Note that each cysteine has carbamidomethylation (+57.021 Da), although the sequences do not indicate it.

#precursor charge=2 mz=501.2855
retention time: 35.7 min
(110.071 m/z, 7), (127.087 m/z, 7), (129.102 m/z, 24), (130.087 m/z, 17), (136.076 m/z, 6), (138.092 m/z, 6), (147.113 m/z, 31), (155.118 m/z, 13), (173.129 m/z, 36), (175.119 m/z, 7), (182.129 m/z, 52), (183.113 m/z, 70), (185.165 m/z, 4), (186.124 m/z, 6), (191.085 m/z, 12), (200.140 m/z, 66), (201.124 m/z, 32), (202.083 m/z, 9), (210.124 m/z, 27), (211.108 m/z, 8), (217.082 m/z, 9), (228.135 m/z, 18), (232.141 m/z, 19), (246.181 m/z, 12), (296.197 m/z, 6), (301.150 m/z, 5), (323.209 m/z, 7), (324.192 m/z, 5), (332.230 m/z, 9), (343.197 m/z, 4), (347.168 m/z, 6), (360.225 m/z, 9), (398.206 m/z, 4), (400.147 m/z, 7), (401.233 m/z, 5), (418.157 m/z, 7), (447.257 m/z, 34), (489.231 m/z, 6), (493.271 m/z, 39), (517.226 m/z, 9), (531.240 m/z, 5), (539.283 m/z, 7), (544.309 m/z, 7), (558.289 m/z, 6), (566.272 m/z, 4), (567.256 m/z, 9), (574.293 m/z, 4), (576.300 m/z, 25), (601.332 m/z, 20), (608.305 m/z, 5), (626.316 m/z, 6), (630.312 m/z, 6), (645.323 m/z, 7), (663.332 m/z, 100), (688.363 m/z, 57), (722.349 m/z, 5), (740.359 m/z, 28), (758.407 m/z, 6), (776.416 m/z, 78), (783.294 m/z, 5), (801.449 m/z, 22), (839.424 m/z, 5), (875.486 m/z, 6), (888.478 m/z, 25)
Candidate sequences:
  LSISGPDGKK	0.99
PTMs: none; Molecular formula: C43H76N12O15; Calculated monoisotopic mass: 1000.5553 Da; Backbone bonds with an ion: 8 of 9; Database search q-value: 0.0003; Measured neutral mass: 1000.556 Da
Explained peaks: 129.102 -> y1-H2O | 130.087 -> y1-NH3 | 147.113 -> y1 | 173.129 -> a2 | 183.113 -> b2-H2O | 201.124 -> b2 | 296.197 -> b3-H2O | 301.150 -> internal DGK | 332.230 -> y3 | 398.206 -> internal PDGK | 447.257 -> y4 | 544.309 -> y5 | 601.332 -> y6 | 688.363 -> y7 | 801.449 -> y8 | 888.478 -> y9
Likely also present: QVLSESNVK (2+, m/z 502.28): 228.135 -> b2 | 246.181 -> y2 | 360.225 -> y3 | 576.300 -> y5 | 663.332 -> y6 | 776.416 -> y7 | 875.486 -> y8

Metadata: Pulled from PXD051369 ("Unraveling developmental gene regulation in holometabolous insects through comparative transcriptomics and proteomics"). Derived from Bombyx mori. Conditions of this sample: material: whole animal; time: egg, freshly laid (white); stage: egg. The sample was digested using trypsin. MS/MS on Orbitrap Exploris 480, fragmentation by HCD.